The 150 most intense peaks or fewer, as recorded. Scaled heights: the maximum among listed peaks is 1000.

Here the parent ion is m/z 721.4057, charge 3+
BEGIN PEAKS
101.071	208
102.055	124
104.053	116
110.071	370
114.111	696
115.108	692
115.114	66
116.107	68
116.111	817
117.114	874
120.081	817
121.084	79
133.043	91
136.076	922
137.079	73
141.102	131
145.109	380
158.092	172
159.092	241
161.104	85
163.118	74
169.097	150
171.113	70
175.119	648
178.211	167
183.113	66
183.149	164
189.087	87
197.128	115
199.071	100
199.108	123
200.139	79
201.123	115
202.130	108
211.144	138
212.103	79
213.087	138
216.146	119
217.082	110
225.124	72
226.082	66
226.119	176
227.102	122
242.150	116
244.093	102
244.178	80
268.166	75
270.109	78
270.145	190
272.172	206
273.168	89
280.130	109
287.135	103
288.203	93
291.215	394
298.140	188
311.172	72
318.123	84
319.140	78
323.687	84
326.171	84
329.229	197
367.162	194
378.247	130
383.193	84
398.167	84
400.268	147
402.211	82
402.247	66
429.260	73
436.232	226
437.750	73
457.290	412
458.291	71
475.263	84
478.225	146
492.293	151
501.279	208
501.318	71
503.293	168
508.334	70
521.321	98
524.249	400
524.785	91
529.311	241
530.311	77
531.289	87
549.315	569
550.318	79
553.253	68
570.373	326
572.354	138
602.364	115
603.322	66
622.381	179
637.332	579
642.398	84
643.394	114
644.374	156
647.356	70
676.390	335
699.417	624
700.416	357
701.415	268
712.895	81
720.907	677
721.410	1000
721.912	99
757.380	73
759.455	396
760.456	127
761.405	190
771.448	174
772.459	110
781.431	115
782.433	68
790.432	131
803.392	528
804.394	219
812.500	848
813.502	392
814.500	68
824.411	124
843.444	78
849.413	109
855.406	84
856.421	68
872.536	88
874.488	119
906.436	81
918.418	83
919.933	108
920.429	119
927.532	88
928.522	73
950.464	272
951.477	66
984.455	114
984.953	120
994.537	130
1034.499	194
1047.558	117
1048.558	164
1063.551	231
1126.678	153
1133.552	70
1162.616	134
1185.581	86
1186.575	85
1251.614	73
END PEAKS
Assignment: [+144.1021]-QYIPLIQVIC[+57.0215]NPGLHPR - 0.99
PTMs: an iTRAQ 4-plex tag on the N-terminus and carbamidomethylation on C10
Precursor mass error: +0.0 ppm
Share of listed intensity explained: 37%
Cleavages seen: 12 of 16
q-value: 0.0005
Source protein: Dynein axonemal heavy chain 7 (Dnah7c, A0A087WR13)
Location: 836-852
Residues the ladder does not order: P4-L5, P12-H15
Peak labels: immonium Q (101.07) | immonium H (110.07) | reporter (114.11) | reporter (115.11) | reporter (115.11) | reporter (116.11) | reporter (116.11) | reporter (117.11) | immonium C(cam) (133.04) | immonium Y (136.08) | immonium Y isotope (137.08) | whole tag (145.11) | y(1)-NH3 (158.09) | y(1) (175.12) | internal-PGL (268.17) | y(2) (272.17) | b(1) (273.17) | b(2) (436.23) | a(3) (521.32) | b(3) (549.32) | b(3) isotope (550.32) | y(11)-NH3 2+ (637.33) | y(6) (676.39) | parent 3+ (721.41) | b(5) (759.46) | b(5) isotope (760.46) | y(7) (790.43) | b(6) (872.54) | y(8) (950.46) | y(9) (1063.55) | y(10) (1162.62)

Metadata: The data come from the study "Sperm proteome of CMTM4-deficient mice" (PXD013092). The sample was taken from Mus musculus. The sample: material: sperm; itraq mix: Cmtm4 knockout and wild type. Digestion: trypsin. Acquisition instrument: Q Exactive.